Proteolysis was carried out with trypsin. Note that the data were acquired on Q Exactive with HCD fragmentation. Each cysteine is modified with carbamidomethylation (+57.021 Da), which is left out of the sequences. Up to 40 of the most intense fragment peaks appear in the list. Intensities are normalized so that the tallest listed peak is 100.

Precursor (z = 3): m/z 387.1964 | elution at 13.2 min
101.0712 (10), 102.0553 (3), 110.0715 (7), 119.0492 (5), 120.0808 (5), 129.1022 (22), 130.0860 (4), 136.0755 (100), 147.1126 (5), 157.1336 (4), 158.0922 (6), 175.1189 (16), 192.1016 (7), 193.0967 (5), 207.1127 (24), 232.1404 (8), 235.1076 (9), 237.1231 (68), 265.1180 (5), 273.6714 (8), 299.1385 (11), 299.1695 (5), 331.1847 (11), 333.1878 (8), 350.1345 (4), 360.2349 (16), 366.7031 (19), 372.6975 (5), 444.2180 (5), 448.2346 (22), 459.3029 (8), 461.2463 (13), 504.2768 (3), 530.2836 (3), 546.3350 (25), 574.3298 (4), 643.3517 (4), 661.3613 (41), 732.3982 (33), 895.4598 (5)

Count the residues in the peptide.
10 amino acid residues.

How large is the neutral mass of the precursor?
The expression (m/z − 1.00728) × 3 evaluates to 1158.567 Da.

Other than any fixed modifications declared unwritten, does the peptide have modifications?
None.

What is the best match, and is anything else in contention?
TYYADSVKGR, very high, 99%

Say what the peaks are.
136.08 Imm-Y | 237.12 a2 | 661.36 y6 | 732.40 y7 | 546.34 y5 | 207.11 internal YA-CO | 448.23 y8(2+) | 366.70 y7(2+) | 175.12 y1 | 360.23 y3 | 331.18 y6(2+) | 235.11 internal YA | 273.67 y5(2+) | 232.14 y2 | 459.30 y4 | 158.09 y1-NH3 | 895.46 y8 | 265.12 b2 | 643.35 y6-H2O | 350.13 internal YAD

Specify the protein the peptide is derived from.
Immunoglobulin heavy variable 3-64D (IGHV3-64D, A0A0J9YX35), residues 77 to 86; the same sequence is also encoded elsewhere (other genes: 7).

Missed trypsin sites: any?
1 missed: after K8.

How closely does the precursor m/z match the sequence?
With a calculated m/z of 387.1963, the error comes to +0.4 ppm.

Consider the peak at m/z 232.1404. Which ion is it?
mz=232.1404; ion=y2; description=the last 2 residues (GR), charge 1+